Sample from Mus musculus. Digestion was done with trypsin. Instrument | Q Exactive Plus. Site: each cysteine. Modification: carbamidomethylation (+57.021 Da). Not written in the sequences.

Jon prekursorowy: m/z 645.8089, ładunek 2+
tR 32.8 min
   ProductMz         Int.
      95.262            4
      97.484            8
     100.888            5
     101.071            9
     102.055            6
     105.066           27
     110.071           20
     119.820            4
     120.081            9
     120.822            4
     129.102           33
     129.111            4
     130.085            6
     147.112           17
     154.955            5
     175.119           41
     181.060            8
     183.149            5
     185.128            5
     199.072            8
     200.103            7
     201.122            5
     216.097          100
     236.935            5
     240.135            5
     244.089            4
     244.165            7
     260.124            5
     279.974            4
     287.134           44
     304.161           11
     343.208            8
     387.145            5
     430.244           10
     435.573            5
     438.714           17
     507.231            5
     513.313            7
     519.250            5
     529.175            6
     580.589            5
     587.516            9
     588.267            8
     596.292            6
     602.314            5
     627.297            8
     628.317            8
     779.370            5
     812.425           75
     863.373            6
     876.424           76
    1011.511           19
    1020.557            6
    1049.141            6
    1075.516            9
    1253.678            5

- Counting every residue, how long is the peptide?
  Its length is 12 residues.

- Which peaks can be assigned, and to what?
  101.071 Imm-Q, 175.119 y1, 199.072 b2-NH3, 200.103 internal QA, 216.097 b2, 287.134 b3, 438.714 y8^2, 519.250 y5, 779.370 y7, 812.425 y8-CH4SO, 876.424 y8, 1075.516 y10

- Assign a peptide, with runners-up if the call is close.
  SQAQPIM[Oxidation]AGTDR
Chance of being right: 99%